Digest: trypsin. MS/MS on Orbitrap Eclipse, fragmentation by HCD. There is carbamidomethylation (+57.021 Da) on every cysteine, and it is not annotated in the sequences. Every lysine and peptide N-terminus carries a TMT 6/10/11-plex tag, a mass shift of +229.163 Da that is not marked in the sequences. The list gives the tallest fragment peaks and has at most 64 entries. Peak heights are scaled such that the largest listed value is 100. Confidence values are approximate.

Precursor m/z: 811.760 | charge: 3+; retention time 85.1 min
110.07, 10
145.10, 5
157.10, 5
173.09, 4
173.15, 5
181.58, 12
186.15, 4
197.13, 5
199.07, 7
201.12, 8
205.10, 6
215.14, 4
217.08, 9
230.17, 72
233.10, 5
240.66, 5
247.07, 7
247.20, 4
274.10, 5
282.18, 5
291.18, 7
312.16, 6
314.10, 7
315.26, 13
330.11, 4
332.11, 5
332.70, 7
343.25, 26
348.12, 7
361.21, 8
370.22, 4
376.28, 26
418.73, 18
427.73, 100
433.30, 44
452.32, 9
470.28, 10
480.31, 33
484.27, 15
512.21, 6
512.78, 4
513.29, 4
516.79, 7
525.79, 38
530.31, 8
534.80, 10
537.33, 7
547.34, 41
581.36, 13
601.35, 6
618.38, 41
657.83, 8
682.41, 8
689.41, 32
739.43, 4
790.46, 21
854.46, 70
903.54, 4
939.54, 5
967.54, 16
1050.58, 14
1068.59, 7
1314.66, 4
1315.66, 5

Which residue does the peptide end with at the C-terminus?
K = lysine.

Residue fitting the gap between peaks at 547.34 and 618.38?
It works out to 71.04, which fits alanine (A) (residue mass 71.04).

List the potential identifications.
LHTTGDLTMDTDLTAANGK, probability 0.99

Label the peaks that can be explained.
110.07 H immonium; 145.10 int TA-CO; 173.09 int TA; 197.13 int LT-H2O; 199.07 int DT-H2O; 205.10 int TM-CO; 215.14 int LT; 217.08 int DT; 230.17 cleaved tag; 233.10 int TM; 240.66 b2 2+; 247.07 int MD; 274.10 int TGD; 282.18 b3-H2O 2+; 291.18 b3 2+; 314.10 int DTD-H2O; 315.26 a1; 330.11 int TMD-H2O; 332.11 int DTD; 332.70 b4-H2O 2+; 343.25 b1; 348.12 int TMD; 361.21 b5-H2O 2+; 370.22 b5 2+; 376.28 y1; 418.73 b6-H2O 2+; 427.73 b6 2+; 433.30 y2; 452.32 a2; 480.31 b2; 484.27 b7 2+; 525.79 b8-H2O 2+; 530.31 y3-NH3; 534.80 b8 2+; 547.34 y3; 581.36 b3; 601.35 y4-NH3; 618.38 y4; 657.83 b10 2+; 682.41 b4; 689.41 y5; 739.43 b5; 790.46 y6; 854.46 b6; 903.54 y7; 939.54 a7; 967.54 b7; 1050.58 b8-H2O; 1068.59 b8; 1314.66 b10; 1315.66 b10 13C